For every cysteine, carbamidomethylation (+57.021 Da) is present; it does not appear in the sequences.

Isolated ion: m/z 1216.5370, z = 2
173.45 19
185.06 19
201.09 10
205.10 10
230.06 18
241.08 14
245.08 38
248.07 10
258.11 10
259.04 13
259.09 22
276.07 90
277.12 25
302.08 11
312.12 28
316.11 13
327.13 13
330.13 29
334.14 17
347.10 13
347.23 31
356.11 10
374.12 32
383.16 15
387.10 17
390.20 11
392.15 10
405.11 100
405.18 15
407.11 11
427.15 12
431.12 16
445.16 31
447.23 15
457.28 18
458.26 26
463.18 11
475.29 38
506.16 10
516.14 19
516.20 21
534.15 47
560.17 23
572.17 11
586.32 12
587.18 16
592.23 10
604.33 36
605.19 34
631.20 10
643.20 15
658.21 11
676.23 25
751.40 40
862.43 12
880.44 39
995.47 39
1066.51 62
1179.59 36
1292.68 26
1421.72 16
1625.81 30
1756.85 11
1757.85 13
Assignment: CDEEAAMGFELLADEFEQSIK
ID confidence: secure
Explained intensity: 83%
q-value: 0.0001
Source protein: R-phenyllactate dehydratase, medium subunit (fldB, D5RC20)
Protein positions: 240-260
Taxon: Fusobacterium nucleatum
Precursor neutral mass: 2431.059 Da
Order not shown by the fragments: C1-D2, G8-F9, S19-K21
Peak labels: int EA = 201.09, int GF = 205.10, int EE-H2O = 241.08, int DE = 245.08, a2 = 248.07, int EQ = 258.11, int EE = 259.09, b2 = 276.07, int FE = 277.12, int EEA-H2O = 312.12, int ADE = 316.11, int EEA = 330.13, int GFE = 334.14, y3 = 347.23, int DEE-H2O = 356.11, int DEE = 374.12, b3-H2O = 387.10, int FEL = 390.20, int DEF = 392.15, b3 = 405.11, int FEQ = 405.18, int DEEA = 445.16, int GFEL = 447.23, y4-H2O = 457.28, y4-NH3 = 458.26, int ADEF = 463.18, y4 = 475.29, a4 = 506.16, b4-H2O = 516.14, b4 = 534.15, y5-H2O = 586.32, b5-H2O = 587.18, y5 = 604.33, b5 = 605.19, b6-H2O = 658.21, b6 = 676.23, y6 = 751.40, y7-H2O = 862.43, y7 = 880.44, y8 = 995.47, y9 = 1066.51, y10 = 1179.59, y11 = 1292.68, y12 = 1421.72, y14 = 1625.81, y15 = 1756.85, y15 isotope = 1757.85

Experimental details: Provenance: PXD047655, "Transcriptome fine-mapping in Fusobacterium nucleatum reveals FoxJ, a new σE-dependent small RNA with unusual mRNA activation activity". Source species: Fusobacterium nucleatum subsp. nucleatum ATCC 23726. Sample conditions: strain: ATCC 23726; material: cells; genome: NZ_CP028109.1. Digestion enzyme: trypsin. Measured on Orbitrap Fusion (HCD).